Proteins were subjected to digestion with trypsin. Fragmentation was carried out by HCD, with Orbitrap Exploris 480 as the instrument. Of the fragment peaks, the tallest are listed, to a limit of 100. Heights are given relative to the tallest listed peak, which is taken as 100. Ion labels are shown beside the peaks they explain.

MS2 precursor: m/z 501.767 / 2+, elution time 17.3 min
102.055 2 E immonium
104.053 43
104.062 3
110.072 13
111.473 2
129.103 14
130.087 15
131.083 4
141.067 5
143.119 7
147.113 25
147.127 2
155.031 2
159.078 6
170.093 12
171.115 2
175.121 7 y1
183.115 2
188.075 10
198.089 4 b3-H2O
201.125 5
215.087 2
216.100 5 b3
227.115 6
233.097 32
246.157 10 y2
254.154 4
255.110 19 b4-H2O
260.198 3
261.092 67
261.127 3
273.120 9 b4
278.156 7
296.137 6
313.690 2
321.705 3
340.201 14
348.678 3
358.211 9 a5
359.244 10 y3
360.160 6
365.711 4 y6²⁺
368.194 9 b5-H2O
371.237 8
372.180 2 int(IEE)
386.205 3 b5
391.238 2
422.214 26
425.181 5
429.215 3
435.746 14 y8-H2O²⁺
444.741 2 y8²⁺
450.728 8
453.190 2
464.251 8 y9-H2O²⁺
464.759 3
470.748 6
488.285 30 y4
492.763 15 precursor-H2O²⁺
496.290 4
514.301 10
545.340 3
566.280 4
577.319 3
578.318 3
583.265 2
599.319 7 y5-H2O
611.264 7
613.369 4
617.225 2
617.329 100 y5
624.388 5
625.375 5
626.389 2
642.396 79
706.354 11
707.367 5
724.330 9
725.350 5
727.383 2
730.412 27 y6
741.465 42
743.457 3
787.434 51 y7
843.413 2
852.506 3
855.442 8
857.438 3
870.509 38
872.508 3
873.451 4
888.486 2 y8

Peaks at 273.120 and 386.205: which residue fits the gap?
The step is 113.085; leucine or isoleucine (L/I) has residue mass 113.084 and matches it.

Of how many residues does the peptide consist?
It contains 10 residues.

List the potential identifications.
GGTGIEEIAR
Probability: 99%
Not ruled out: none in contention

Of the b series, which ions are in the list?
b3, b4 and b5.

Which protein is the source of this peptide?
Succinyl-CoA synthetase subunit beta (GFC01_12890, A0A6N7ISM7, Desulfofundulus thermobenzoicus), residues 122 to 131.

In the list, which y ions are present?
y1, y2, y3, y4, y5, y6, y7 and y8.